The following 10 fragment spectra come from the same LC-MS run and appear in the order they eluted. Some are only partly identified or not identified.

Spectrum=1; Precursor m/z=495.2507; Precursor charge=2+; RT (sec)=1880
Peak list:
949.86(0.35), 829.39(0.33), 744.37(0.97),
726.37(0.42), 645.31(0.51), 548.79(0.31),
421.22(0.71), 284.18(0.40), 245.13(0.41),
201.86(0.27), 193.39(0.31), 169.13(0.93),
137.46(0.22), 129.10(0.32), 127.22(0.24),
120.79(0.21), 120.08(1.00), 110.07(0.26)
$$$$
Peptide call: FPVEMTHK as its M+1 isotope (prob. 99%)
Explained peaks: {"110.07": "immonium H", "120.08": "immonium F", "129.10": "y1-H2O", "245.13": "b2", "284.18": "y2", "421.22": "y7^2", "645.31": "y5", "726.37": "y6-H2O", "744.37": "y6"}

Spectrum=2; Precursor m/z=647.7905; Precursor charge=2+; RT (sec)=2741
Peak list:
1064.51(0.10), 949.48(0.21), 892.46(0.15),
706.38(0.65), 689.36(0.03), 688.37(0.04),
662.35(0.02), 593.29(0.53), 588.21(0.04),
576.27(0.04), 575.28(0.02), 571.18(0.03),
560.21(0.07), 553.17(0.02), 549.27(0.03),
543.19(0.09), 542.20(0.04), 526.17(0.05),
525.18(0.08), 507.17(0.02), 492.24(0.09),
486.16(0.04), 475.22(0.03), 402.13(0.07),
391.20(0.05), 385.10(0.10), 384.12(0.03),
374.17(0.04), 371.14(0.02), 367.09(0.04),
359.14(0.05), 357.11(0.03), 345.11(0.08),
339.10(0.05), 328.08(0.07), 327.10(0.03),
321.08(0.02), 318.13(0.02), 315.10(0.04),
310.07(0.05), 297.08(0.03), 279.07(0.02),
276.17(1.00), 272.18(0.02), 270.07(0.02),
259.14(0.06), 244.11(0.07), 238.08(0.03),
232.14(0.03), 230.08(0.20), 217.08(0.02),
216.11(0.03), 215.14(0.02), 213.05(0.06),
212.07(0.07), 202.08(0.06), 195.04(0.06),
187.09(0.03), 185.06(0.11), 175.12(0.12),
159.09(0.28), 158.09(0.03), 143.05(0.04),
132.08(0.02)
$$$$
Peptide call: DNDGWITTDTR as its M+1 isotope (prob. 99%)
Explained peaks: {"158.09": "y1-NH3", "159.09": "immonium W", "175.12": "y1", "202.08": "a2", "212.07": "b2-H2O", "213.05": "b2-NH3", "215.14": "int. IT", "216.11": "int. GW-CO", "217.08": "int. TD", "230.08": "b2", "244.11": "int. GW", "259.14": "y2-NH3", "276.17": "y2", "318.13": "int. TTD", "327.10": "b3-H2O", "328.08": "b3-NH3", "345.11": "b3", "359.14": "int. DGW", "374.17": "y3-NH3", "384.12": "b4-H2O", "385.10": "b4-NH3", "391.20": "y3", "402.13": "b4", "475.22": "y4-NH3", "492.24": "y4", "560.21": "a5", "571.18": "b5-NH3", "575.28": "y5-H2O", "576.27": "y5-NH3", "588.21": "b5", "593.29": "y5", "688.37": "y6-H2O", "706.38": "y6", "892.46": "y7", "949.48": "y8", "1064.51": "y9"}

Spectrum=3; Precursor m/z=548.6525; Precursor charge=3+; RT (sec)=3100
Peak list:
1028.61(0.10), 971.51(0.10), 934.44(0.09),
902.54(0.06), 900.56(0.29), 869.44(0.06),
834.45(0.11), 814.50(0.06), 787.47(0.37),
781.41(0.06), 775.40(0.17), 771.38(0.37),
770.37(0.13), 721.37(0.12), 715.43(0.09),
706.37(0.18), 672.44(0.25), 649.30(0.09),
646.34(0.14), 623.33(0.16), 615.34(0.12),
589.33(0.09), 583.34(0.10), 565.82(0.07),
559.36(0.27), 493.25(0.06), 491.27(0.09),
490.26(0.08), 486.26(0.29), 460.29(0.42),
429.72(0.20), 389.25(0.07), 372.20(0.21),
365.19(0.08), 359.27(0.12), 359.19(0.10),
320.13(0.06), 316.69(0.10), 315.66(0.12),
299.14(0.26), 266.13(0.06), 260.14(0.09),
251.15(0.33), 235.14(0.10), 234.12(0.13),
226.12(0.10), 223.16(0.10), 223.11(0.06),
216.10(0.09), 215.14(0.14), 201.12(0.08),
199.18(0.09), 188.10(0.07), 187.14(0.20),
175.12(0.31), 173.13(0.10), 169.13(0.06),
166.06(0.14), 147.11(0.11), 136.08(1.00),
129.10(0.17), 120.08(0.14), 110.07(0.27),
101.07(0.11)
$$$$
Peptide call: LHLNHQLDLVATLR as its M+1 isotope (prob. 99%)
Explained peaks: {"101.07": "immonium Q", "110.07": "immonium H", "175.12": "y1", "223.16": "a2", "251.15": "b2", "365.19": "int. HLN", "372.20": "b6^2", "389.25": "y3", "460.29": "y4", "486.26": "b8^2", "493.25": "int. LNHQ", "559.36": "y5", "583.34": "y10^2", "615.34": "b5", "672.44": "y6", "787.47": "y7", "900.56": "y8", "971.51": "b8", "1028.61": "y9"}

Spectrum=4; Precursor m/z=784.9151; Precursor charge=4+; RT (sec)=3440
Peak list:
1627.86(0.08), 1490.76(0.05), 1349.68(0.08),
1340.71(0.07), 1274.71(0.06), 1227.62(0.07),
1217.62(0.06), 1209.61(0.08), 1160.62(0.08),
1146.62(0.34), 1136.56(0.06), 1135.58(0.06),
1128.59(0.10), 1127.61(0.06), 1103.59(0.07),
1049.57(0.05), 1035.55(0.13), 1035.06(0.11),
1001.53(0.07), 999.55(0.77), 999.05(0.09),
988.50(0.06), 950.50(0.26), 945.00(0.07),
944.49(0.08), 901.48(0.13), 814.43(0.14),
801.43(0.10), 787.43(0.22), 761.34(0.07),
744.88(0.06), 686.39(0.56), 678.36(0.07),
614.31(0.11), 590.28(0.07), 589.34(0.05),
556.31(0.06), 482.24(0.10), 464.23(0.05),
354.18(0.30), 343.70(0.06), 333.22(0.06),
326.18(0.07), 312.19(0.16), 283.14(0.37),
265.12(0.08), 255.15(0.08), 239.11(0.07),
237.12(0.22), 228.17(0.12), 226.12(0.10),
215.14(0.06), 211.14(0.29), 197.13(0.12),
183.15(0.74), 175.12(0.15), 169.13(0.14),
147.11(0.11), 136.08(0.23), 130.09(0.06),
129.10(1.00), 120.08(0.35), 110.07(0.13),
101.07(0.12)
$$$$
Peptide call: KVPITYDN(+0.98)GFLFIHTDKPVYTPQQSVK (prob. 55%); or KVPITYDNGFLFIHTDKPVYTPQQSVK as its M+1 isotope (prob. 35%)
Explained peaks, assuming the first: {"101.07": "immonium Q", "110.07": "immonium H", "120.08": "immonium F", "129.10": "y1-H2O", "130.09": "y1-NH3", "136.08": "immonium Y", "147.11": "y1", "211.14": "b2-NH3", "228.17": "b2", "312.19": "int. PIT", "333.22": "y3", "343.70": "y6^2", "354.18": "int. PQQ", "482.24": "int. HTDK", "589.34": "y5", "590.28": "int. PITYD", "686.39": "y6", "787.43": "y7", "814.43": "y14^2", "944.49": "y16^2", "950.50": "y8", "1035.55": "b18-H2O^2", "1049.57": "y9", "1128.59": "y10-H2O", "1136.56": "b10", "1146.62": "y10", "1160.62": "y20^2", "1209.61": "y21-NH3^2", "1217.62": "b21-NH3^2", "1274.71": "y11", "1490.76": "y13", "1627.86": "y14"}

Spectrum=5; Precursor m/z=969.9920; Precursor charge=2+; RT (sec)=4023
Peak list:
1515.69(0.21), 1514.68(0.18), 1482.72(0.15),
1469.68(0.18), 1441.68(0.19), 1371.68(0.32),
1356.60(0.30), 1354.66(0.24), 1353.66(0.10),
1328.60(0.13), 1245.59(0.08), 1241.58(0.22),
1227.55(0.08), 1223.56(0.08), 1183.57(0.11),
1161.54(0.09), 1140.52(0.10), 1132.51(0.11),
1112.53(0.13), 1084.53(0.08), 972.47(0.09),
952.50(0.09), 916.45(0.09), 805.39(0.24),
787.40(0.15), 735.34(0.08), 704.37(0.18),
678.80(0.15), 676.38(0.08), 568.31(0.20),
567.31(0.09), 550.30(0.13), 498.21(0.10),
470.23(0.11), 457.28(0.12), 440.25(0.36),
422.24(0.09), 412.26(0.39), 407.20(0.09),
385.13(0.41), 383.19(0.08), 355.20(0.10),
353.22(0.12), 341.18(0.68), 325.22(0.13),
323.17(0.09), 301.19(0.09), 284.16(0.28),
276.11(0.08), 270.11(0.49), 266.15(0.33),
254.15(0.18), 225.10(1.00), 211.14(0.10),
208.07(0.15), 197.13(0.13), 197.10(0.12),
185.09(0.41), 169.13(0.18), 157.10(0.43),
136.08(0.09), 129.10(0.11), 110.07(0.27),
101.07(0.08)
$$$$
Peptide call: SPVGVQPILNEHTFC(+57.02)AGL (prob. 90%)
Explained peaks: {"101.07": "immonium Q", "110.07": "immonium H", "157.10": "a2", "185.09": "b2", "254.15": "int. PVG", "266.15": "b3-H2O", "284.16": "b3", "323.17": "b4-H2O", "341.18": "b4", "353.22": "int. PVGV", "412.26": "a5", "422.24": "b5-H2O", "440.25": "b5", "550.30": "b6-H2O", "567.31": "int. PILNE", "568.31": "b6", "704.37": "int. PILNEH", "1161.54": "y10", "1353.66": "y12-H2O", "1371.68": "y12"}

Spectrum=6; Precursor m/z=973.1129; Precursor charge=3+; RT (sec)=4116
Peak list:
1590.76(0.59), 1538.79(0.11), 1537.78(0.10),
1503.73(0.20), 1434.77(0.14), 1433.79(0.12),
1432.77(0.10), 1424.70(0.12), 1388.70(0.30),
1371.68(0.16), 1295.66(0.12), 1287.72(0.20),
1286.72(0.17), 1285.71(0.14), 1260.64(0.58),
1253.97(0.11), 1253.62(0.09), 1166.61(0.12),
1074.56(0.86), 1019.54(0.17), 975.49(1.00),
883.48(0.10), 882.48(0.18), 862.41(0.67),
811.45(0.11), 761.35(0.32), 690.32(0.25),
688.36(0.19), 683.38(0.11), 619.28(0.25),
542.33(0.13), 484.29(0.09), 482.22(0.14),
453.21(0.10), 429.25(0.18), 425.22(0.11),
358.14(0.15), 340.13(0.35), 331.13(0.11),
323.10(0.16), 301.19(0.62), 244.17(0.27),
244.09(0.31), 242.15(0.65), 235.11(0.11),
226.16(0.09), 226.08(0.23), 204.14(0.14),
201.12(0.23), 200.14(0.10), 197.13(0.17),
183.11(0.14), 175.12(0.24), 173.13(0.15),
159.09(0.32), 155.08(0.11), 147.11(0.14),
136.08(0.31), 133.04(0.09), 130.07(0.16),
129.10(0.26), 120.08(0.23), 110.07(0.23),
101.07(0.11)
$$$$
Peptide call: ENNLC(+57.02)FDNWWLEEFHAQAQHTVK as its M+1 isotope (prob. 98%)
Explained peaks: {"101.07": "immonium Q", "110.07": "immonium H", "120.08": "immonium F", "129.10": "y1-H2O", "133.04": "immonium C(cam)", "147.11": "y1", "159.09": "immonium W", "226.08": "b2-H2O", "244.09": "b2", "340.13": "b3-H2O", "358.14": "b3", "453.21": "b4-H2O", "484.29": "y4", "683.38": "y6", "811.45": "y7", "882.48": "y8", "1019.54": "y9", "1166.61": "y10", "1295.66": "y11", "1424.70": "y12", "1537.78": "y13", "1538.79": "y13 13C"}

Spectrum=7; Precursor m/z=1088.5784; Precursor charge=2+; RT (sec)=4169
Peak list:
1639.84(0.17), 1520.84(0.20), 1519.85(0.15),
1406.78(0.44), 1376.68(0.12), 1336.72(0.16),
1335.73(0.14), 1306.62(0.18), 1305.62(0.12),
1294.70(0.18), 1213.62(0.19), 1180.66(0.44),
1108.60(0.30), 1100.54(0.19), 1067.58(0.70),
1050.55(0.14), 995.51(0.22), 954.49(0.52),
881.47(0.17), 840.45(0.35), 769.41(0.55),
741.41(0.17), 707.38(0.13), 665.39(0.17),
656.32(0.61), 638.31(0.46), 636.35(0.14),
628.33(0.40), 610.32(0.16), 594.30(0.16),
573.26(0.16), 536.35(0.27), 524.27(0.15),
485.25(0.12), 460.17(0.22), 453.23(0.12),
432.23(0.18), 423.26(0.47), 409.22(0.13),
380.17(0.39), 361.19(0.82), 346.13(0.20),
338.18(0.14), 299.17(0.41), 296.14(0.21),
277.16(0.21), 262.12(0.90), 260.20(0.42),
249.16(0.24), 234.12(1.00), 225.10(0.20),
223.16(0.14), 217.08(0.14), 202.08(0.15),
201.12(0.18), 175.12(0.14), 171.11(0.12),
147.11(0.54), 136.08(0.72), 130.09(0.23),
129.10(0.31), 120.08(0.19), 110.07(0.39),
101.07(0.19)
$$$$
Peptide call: NFVASHIANILNSEELYIK as its M+1 isotope (prob. 99%)
Explained peaks: {"110.07": "immonium H", "120.08": "immonium F", "129.10": "y1-H2O", "130.09": "y1-NH3", "136.08": "immonium Y", "147.11": "y1", "171.11": "int. VA", "202.08": "int. NS", "217.08": "int. SE", "225.10": "int. SH", "234.12": "a2", "249.16": "int. LY-CO", "260.20": "y2", "262.12": "b2", "277.16": "int. LY", "296.14": "int. ASH", "299.17": "int. IAN", "338.18": "int. SHI", "346.13": "int. SEE", "361.19": "b3", "409.22": "int. ASHI", "423.26": "y3", "432.23": "b4", "460.17": "int. NSEE", "536.35": "y4", "628.33": "a6", "638.31": "b6-H2O", "656.32": "b6", "665.39": "y5", "741.41": "a7", "769.41": "b7", "840.45": "b8", "881.47": "y7", "954.49": "b9", "995.51": "y8", "1050.55": "b10-NH3", "1067.58": "b10", "1108.60": "y9", "1180.66": "b11", "1294.70": "b12", "1335.73": "y11", "1406.78": "y12", "1519.85": "y13", "1639.84": "b15"}

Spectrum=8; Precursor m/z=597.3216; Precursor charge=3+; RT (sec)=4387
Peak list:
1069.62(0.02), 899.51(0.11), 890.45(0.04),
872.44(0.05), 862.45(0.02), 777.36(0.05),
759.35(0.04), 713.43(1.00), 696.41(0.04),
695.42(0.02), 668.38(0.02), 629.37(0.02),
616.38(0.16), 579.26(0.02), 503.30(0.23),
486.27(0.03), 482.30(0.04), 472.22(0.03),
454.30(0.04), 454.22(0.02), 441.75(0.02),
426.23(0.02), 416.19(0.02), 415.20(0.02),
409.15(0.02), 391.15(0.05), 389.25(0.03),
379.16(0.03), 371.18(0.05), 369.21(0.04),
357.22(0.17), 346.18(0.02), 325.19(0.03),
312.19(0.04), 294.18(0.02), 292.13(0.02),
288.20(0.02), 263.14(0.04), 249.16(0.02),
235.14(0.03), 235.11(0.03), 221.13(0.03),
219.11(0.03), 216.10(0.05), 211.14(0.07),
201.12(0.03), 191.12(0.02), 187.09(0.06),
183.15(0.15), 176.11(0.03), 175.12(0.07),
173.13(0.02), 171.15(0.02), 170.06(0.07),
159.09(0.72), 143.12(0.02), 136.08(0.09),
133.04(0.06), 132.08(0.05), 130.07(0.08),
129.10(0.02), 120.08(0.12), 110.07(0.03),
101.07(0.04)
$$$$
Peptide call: FTC(+57.02)PLTGLWPINTLR as its M+1 isotope (prob. 99%)
Explained peaks: {"120.08": "immonium F", "133.04": "immonium C(cam)", "159.09": "immonium W", "175.12": "y1", "183.15": "int. PL-CO", "211.14": "int. PL", "216.10": "int. NT", "221.13": "a2", "288.20": "y2", "294.18": "int. PLT-H2O", "312.19": "int. PLT", "325.19": "int. PIN", "357.22": "y6^2", "369.21": "int. PLTG", "371.18": "int. C(+57.02)PL", "389.25": "y3", "391.15": "b3-H2O", "409.15": "b3", "426.23": "int. PINT", "441.75": "y7-NH3^2", "472.22": "int. TC(+57.02)PL", "482.30": "int. PLTGL", "486.27": "y4-NH3", "503.30": "y4", "616.38": "y5", "668.38": "int. PLTGLW", "695.42": "y6-H2O", "696.41": "y6-NH3", "713.43": "y6", "759.35": "b7-H2O", "777.36": "b7", "862.45": "a8", "872.44": "b8-H2O", "890.45": "b8", "899.51": "y7", "1069.62": "y9"}

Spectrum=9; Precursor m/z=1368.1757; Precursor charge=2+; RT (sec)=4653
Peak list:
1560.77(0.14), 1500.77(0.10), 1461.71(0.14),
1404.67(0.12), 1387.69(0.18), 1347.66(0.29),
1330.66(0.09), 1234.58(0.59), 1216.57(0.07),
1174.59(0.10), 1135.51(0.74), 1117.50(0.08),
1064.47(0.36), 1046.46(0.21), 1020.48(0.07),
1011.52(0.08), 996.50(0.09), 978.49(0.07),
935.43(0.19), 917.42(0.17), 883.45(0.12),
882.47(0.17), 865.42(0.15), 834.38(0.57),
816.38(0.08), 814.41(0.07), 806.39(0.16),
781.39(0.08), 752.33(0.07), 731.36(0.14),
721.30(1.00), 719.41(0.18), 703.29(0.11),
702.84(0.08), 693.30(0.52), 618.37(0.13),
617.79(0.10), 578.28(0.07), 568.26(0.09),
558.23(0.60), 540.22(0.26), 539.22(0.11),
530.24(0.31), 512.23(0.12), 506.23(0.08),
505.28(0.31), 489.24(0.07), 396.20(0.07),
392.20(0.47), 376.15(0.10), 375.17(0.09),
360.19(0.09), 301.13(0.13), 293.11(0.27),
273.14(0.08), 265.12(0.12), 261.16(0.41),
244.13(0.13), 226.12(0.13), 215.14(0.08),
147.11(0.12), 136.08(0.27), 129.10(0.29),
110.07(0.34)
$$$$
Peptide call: DFGTHYITEAVLGGVYEYTLIMNK as its M+1 isotope (prob. 99%)
Explained peaks: {"110.07": "immonium H", "129.10": "y1-H2O", "136.08": "immonium Y", "147.11": "y1", "215.14": "int. IT", "244.13": "y2-NH3", "261.16": "y2", "265.12": "int. YT", "273.14": "int. HY-CO", "293.11": "int. YE", "301.13": "int. HY", "375.17": "y3-NH3", "392.20": "y3", "505.28": "y4", "530.24": "a5", "540.22": "b5-H2O", "558.23": "b5", "618.37": "y5", "693.30": "a6", "702.84": "b13^2", "719.41": "y6", "721.30": "b6", "731.36": "b14^2", "806.39": "a7", "834.38": "b7", "882.47": "y7", "917.42": "b8-H2O", "935.43": "b8", "1011.52": "y8", "1046.46": "b9-H2O", "1064.47": "b9", "1117.50": "b10-H2O", "1135.51": "b10", "1174.59": "y9", "1216.57": "b11-H2O", "1234.58": "b11", "1330.66": "y11", "1347.66": "b12", "1387.69": "y12", "1404.67": "b13", "1461.71": "b14", "1500.77": "y13", "1560.77": "b15"}

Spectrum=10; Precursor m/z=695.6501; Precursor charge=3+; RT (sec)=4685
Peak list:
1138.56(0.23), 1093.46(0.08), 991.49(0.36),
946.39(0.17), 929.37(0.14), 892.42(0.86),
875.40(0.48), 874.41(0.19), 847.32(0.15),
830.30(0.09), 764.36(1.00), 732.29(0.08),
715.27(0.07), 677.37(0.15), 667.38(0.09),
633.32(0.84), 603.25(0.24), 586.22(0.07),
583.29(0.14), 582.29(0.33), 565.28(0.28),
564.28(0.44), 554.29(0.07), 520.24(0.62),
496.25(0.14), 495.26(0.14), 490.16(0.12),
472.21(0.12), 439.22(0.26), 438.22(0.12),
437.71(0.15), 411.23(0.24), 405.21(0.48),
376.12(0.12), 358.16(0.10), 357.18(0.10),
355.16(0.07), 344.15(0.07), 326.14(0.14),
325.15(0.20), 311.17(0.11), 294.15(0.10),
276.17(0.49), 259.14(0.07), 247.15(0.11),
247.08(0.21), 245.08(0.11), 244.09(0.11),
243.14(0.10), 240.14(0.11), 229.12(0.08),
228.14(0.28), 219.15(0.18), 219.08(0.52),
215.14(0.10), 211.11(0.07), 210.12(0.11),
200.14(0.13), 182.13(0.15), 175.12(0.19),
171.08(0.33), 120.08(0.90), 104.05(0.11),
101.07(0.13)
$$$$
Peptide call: DMENLEDVFVQMLDETR as its M+1 isotope (prob. 99%)
Explained peaks: {"101.07": "immonium Q", "104.05": "immonium M", "120.08": "immonium F", "175.12": "y1", "200.14": "int. NL-CO", "215.14": "int. LE-CO", "219.08": "a2", "219.15": "int. VF-CO", "228.14": "int. NL", "229.12": "int. LD", "243.14": "int. LE", "244.09": "int. EN", "245.08": "int. ED", "247.08": "b2", "247.15": "int. VF", "259.14": "y2-NH3", "276.17": "y2", "326.14": "int. EDV-H2O", "344.15": "int. EDV", "357.18": "int. ENL", "358.16": "int. LED", "376.12": "b3", "405.21": "y3", "437.71": "y7-H2O^2", "472.21": "int. NLED", "490.16": "b4", "496.25": "y8^2", "520.24": "y4", "586.22": "b5-NH3", "603.25": "b5", "633.32": "y5", "715.27": "b6-NH3", "732.29": "b6", "764.36": "y6", "847.32": "b7", "874.41": "y7-H2O", "875.40": "y7-NH3", "892.42": "y7", "929.37": "b8-NH3", "946.39": "b8", "991.49": "y8", "1093.46": "b9", "1138.56": "y9"}

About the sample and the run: This sample is of Zalophus californianus origin. Sample conditions: material: plasma, undepleted. Digest: trypsin. The spectra were recorded on Orbitrap Fusion Lumos.